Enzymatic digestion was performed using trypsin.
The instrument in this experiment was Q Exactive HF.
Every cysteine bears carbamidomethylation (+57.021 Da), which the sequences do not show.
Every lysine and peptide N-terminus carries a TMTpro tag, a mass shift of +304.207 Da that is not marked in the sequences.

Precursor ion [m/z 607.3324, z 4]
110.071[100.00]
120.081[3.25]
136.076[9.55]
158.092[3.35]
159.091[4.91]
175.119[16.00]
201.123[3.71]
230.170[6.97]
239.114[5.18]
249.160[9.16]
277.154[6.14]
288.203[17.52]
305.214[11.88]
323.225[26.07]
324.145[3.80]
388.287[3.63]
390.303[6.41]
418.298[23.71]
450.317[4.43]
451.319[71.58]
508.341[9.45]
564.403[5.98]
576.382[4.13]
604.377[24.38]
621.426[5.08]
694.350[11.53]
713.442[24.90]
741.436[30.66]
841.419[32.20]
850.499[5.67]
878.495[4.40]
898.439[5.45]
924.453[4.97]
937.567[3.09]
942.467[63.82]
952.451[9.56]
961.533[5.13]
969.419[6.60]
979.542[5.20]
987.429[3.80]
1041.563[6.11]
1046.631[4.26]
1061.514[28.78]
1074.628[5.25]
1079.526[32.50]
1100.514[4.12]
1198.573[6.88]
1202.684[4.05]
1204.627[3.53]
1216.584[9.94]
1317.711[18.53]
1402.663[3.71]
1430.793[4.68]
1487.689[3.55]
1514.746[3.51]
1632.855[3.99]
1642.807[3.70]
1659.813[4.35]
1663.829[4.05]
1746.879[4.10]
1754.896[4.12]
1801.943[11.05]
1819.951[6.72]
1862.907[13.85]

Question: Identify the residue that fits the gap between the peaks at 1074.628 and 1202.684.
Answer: Observed difference: 128.056. Matching residue: glutamine (Q). Residue mass: 128.059.

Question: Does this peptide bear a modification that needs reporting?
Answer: Modifications to report: none.

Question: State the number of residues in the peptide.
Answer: Length: 16 residues.

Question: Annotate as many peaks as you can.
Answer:
110.071 → imm(H)
136.076 → imm(Y)
305.214 → intact tag
390.303 → a1
418.298 → b1
451.319 → y1
564.403 → y2
937.567 → b6
1046.631 → a7
1074.628 → b7
1202.684 → b8
1317.711 → b9
1430.793 → b10
1632.855 → b12
1746.879 → y13
1862.907 → b14

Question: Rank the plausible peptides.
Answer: IYVASVHQDLSDDDIK
Estimated probability: 99%